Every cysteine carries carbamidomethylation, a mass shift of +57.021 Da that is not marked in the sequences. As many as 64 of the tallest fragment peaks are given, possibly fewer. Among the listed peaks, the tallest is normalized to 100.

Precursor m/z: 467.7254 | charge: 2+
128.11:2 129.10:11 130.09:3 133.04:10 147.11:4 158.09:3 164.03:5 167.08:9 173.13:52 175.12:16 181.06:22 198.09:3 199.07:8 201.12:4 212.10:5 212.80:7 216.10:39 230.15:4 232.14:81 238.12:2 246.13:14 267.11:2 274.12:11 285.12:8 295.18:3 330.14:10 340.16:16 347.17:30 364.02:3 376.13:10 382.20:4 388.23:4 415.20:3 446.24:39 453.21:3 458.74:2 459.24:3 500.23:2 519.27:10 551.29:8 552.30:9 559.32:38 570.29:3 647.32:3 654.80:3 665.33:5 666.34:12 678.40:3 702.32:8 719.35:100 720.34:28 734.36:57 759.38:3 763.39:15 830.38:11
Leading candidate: SQCLVN(+0.98)GR
Est. probability: 0.99
Modifications: deamidation on N6
Chemical formula: C36H63N13O14S
Theoretical neutral mass: 933.4338 Da
Error: +2.6 ppm
Matched intensity: 56%
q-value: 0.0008
Source protein: GabD, succinate-semialdehyde dehydrogenase (gabD, Q57BN6)
Species: Brucella abortus
Observed mass: 933.436 Da
Residues the ladder does not order: S1-Q2
Fragment assignments: immonium C(cam) at 133.04 | y1-NH3 at 158.09 | y1 at 175.12 | b2-H2O at 198.09 | b2-NH3 at 199.07 | b2 at 216.10 | y2 at 232.14 | internal-CL-CO at 246.13 | internal-CL at 274.12 | y3-NH3 at 330.14 | y3 at 347.17 | b3 at 376.13 | y4 at 446.24 | y5 at 559.32 | y6-NH3 at 702.32 | y6 at 719.35 | y7-NH3 at 830.38

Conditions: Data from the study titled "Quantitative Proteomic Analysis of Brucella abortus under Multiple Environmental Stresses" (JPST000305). Material from Brucella abortus was analysed. Sample conditions: strain: 104-M; material: cells. The proteins underwent trypsin digestion. For these measurements the instrument was Q Exactive.